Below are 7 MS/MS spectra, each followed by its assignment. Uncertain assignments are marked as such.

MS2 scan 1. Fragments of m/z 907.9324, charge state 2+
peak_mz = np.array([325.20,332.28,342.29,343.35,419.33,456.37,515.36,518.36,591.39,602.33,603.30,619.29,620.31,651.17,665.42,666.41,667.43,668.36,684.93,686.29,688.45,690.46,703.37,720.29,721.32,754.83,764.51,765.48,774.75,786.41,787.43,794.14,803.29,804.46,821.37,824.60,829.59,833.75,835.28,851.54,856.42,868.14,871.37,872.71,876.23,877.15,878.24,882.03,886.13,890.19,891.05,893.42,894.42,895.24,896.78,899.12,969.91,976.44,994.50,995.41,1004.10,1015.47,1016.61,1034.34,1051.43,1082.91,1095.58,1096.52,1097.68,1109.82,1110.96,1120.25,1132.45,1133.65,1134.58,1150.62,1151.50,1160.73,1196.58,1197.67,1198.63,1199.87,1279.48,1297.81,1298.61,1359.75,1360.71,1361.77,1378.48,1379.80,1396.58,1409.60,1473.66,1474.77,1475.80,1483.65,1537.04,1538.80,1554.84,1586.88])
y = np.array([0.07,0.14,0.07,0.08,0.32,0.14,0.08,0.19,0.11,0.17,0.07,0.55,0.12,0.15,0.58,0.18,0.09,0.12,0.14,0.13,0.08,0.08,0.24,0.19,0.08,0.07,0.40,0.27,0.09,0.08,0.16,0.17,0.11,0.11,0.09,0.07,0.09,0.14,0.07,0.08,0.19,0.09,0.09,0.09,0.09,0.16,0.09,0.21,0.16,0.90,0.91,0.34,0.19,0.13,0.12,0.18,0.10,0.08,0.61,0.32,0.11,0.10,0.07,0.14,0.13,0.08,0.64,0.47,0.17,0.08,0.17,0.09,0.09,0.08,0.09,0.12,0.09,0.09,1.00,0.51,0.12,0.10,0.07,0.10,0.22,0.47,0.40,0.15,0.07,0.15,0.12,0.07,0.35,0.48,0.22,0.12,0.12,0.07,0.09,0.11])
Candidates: {"NNLNYTTTEVM(ox)VSAGGK": "99%"}
What each peak is: y4 (332.28), y5 (419.33), y6 (518.36), y7 (665.42), y8 (764.51), y9 (893.42), y10 (994.50), y11 (1095.58), y12 (1196.58), y13 (1359.75), y14 (1473.66), y15 (1586.88), y15(2+) (794.14), b3 (342.29), b4 (456.37), b5 (619.29), b6 (720.29), b7 (821.37), b9 (1051.43), b10 (1150.62), b12 (1396.58), b13 (1483.65), b14 (1554.84), b3-17 (325.20), b5-17 (602.33), b6-17 (703.37), b7-18 (803.29), b11-18 (1279.48), b12-18 (1378.48), a5 (591.39), prec-18(2+) (899.12), b5-17 M+1 (603.30), b5 M+1 (620.31), y7 M+1 (666.41), b6 M+1 (721.32), y9 M+1 (894.42), y10 M+1 (995.41), y11 M+1 (1096.52), b10 M+1 (1151.50), y12 M+1 (1197.67), y13 M+1 (1360.71)

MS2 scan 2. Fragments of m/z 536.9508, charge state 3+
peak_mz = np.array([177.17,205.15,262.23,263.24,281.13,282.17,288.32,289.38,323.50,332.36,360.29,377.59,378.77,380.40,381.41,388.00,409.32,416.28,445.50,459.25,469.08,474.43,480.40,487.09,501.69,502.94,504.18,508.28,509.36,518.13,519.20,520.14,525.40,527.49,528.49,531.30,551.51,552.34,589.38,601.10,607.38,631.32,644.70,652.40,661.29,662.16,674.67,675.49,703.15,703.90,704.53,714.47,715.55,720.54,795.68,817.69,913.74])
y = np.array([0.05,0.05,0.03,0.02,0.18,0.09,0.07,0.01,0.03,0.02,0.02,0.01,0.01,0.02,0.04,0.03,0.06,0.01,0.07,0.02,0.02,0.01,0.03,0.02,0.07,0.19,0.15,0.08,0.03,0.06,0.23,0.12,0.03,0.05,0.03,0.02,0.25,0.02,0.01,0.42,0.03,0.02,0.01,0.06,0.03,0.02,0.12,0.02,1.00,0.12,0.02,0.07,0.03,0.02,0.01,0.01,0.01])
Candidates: {"GFGFVVLDEGGKDLR": "99%"}
What each peak is: y2 (288.32), y7(2+) (388.00), y8(2+) (445.50), y10(2+) (551.51), y11(2+) (601.10), y12(2+) (674.67), y13(2+) (703.15), b2 (205.15), b3 (262.23), b5 (508.28), b6 (607.38), b13(2+) (661.29), b13-18(2+) (652.40), a2 (177.17), b5 M+1 (509.36)

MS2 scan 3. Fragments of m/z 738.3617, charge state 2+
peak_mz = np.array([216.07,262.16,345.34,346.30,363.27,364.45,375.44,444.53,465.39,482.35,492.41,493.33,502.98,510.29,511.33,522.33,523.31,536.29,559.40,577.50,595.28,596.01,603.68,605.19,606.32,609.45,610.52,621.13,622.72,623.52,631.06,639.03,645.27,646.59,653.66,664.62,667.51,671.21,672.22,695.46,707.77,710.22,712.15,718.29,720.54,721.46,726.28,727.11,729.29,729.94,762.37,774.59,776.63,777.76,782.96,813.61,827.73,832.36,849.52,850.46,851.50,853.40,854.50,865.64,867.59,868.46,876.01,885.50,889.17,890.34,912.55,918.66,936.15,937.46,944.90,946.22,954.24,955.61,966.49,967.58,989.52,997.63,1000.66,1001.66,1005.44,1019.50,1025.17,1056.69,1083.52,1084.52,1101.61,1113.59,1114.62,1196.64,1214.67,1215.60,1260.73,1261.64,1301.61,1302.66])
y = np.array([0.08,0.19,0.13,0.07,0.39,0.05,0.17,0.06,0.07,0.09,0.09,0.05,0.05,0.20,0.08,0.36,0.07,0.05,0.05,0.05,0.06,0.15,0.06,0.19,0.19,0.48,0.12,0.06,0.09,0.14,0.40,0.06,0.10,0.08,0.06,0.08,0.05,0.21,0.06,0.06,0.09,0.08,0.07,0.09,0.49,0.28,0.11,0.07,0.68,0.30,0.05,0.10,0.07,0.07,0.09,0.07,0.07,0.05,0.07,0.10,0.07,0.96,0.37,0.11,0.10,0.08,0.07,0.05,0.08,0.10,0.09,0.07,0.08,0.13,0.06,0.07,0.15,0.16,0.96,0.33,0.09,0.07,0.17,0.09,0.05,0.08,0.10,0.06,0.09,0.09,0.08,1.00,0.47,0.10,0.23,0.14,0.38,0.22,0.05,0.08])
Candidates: {"SSSIVTM(ox)MTFLSR": "70%", "SSSIVTMM(ox)TFLSR": "10%", "something unlisted": "20%"}
What each peak is for the leading candidate: y4 (522.33), y5 (623.52), y9 (1101.61), b8 (853.40), y5-17 (606.32), b10-18 (1083.52), b3 or y2 (262.16), b11-18 or y10-18 (1196.64), y10 or b11 (1214.67), prec-18(2+) (729.29), y4 M+1 (523.31), b8 M+1 (854.50)

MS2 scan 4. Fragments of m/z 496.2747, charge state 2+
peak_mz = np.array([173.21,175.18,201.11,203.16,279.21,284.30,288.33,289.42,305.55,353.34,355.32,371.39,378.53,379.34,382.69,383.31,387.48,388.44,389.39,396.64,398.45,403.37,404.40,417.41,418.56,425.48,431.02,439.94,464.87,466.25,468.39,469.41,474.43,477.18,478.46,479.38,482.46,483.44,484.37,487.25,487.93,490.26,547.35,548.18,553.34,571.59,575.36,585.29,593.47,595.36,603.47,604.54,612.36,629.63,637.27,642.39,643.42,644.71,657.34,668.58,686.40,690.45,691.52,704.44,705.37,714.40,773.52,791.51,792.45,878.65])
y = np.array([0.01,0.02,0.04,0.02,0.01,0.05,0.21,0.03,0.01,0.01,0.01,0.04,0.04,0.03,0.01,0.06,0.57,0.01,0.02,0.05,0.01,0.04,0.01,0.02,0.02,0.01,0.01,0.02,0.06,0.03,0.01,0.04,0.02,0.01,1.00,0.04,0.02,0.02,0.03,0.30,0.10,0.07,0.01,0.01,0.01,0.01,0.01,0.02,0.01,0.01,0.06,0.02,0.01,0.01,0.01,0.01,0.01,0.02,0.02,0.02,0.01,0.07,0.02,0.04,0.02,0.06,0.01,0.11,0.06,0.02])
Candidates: {"LSTSLSDLR": "99%"}
What each peak is: y1 (175.18), y2 (288.33), y3 (403.37), y4 (490.26), y5 (603.47), y6 (690.45), y7 (791.51), y8 (878.65), b2 (201.11), b7 (704.44), y7-18(2+) (387.48), b3-18 (284.30), b4-18 (371.39), b5-18 (484.37), a5 (474.43), prec-18(2+) (487.25), y3 M+1 (404.40), y5 M+1 (604.54), y6 M+1 (691.52), b7 M+1 (705.37), y7 M+1 (792.45)

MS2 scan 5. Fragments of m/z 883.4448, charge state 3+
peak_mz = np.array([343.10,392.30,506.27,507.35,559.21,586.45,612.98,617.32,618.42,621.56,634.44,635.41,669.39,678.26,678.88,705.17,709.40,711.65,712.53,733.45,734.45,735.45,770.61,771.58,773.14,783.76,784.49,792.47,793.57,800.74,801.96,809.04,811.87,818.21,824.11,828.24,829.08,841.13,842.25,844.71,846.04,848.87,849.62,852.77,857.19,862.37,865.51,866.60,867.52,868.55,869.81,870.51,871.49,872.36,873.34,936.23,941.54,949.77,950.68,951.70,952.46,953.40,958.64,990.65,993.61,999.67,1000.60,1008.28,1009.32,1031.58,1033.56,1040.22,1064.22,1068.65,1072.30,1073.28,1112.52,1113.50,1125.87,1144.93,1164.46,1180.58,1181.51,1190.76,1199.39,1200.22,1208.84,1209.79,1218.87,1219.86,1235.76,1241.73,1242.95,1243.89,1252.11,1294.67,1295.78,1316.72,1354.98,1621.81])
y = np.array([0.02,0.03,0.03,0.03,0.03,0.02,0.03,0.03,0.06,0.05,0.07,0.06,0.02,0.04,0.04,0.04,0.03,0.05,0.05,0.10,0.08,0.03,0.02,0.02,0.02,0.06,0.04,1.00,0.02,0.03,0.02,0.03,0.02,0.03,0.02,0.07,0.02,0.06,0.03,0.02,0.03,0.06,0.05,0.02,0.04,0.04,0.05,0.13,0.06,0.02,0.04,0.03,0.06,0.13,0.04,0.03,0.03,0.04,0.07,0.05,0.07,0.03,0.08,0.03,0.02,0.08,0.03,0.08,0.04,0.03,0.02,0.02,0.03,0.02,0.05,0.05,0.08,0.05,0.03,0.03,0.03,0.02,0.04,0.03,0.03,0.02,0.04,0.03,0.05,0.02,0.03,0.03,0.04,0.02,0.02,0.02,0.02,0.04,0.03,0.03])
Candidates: {"VIGNSGDKIDIELNDNAFVQNSASK": "99%"}
What each peak is: y4 (392.30), y5 (506.27), y6 (634.44), y7 (733.45), y11 (1180.58), y12 (1294.67), b8 (771.58), b10 (999.67), b11 (1112.52), b12 (1241.73), b13 (1354.98), b15(2+) (792.47), b9-18 (866.60), b10 M+1 (1000.60), b11 M+1 (1113.50), y12 M+1 (1295.78)

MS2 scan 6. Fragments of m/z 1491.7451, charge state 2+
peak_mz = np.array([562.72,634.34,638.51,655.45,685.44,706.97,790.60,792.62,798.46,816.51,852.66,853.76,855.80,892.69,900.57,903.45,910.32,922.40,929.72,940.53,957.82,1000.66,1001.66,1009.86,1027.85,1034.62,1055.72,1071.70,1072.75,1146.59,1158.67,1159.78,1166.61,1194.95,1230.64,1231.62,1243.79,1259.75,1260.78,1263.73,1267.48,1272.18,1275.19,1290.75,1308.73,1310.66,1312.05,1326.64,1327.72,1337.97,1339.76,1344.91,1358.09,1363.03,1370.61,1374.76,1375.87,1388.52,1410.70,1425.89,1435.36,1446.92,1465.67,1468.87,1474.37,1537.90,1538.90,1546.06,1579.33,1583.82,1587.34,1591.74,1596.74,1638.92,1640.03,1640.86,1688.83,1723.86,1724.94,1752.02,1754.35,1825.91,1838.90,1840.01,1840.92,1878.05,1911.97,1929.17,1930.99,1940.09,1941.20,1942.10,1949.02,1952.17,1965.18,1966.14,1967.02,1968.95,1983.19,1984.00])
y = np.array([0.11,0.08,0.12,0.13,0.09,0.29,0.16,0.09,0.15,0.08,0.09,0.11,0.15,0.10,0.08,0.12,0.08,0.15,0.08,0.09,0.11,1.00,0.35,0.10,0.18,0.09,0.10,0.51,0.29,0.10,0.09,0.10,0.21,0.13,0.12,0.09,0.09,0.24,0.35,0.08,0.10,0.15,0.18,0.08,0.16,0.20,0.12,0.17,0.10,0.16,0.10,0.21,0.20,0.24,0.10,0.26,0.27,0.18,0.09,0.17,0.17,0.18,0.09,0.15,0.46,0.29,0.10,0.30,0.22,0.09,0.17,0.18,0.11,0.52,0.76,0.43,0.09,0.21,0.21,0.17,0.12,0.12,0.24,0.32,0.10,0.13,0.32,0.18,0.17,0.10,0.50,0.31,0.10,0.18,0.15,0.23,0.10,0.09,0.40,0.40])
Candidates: {"DGSNAPITLSSTSITYDTSAPILDITSNK": "99%"}
What each peak is: y7 (790.60), y8 (903.45), y9 (1000.66), y10 (1071.70), y11 (1158.67), y12 (1259.75), y13 (1374.76), y14 (1537.90), y15 (1638.92), y16 (1752.02), y17 (1838.90), y18 (1940.09), b7 (655.45), b13 (1231.62), b17 (1723.86), b19 (1911.97), b20 (1983.19), y24-18(2+) (1260.78), b14-18 (1326.64), y9 M+1 (1001.66), y10 M+1 (1072.75), y13 M+1 (1375.87), y14 M+1 (1538.90), b17 M+1 (1724.94), y17 M+1 (1840.01), b20 M+1 (1984.00)

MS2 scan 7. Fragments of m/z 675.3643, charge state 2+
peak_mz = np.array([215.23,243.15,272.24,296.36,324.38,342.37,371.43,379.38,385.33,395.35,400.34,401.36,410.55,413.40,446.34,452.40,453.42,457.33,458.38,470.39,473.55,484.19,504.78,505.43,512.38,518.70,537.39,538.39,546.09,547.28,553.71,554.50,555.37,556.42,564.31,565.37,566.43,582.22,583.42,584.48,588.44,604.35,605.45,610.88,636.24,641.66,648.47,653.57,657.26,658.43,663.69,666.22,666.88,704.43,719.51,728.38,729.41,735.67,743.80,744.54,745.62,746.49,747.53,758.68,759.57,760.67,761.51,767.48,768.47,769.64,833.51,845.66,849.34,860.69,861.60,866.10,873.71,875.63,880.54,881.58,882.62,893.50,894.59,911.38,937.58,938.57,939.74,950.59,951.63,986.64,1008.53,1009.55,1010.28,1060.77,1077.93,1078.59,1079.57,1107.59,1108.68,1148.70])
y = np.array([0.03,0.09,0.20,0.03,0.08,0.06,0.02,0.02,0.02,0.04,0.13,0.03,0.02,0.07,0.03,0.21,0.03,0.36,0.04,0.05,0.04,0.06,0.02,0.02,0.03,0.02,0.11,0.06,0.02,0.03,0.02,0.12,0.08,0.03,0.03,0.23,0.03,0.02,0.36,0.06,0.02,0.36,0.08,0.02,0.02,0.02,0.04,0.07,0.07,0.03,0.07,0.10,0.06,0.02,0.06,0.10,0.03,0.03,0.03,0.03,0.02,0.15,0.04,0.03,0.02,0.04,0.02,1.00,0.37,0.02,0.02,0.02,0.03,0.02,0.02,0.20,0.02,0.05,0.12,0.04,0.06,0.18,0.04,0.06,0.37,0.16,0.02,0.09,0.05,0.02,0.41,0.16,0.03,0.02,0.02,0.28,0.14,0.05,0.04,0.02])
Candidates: {"ELVAGIYFGQPR": "99%"}
What each peak is: y2 (272.24), y3 (400.34), y4 (457.33), y5 (604.35), y6 (767.48), y7 (880.54), y8 (937.58), y9 (1008.53), y10 (1107.59), y10(2+) (554.50), b2 (243.15), b3 (342.37), b4 (413.40), b5 (470.39), b6 (583.42), b7 (746.49), b8 (893.50), b9 (950.59), b10 (1078.59), b4-18 (395.35), b5-18 (452.40), b6-18 (565.37), b7-18 (728.38), b8-18 (875.63), a2 (215.23), a4 (385.33), prec-18(2+) (666.22), y3 M+1 (401.36), b5-18 M+1 (453.42), y4 M+1 (458.38), b6-18 M+1 (566.43), b6 M+1 (584.48), y5 M+1 (605.45), b7-18 M+1 (729.41), b7 M+1 (747.53), y6 M+1 (768.47), y7 M+1 (881.58), b8 M+1 (894.59), y8 M+1 (938.57), b9 M+1 (951.63), y9 M+1 (1009.55), b10 M+1 (1079.57), y10 M+1 (1108.68)

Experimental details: Species in the dataset: Bathymodiolus thermophilus and Bathymodiolus azoricus. Sample conditions: material: gill tissue. Enzyme: trypsin. Fragment masses are of low resolution, good to about 0.5 m/z.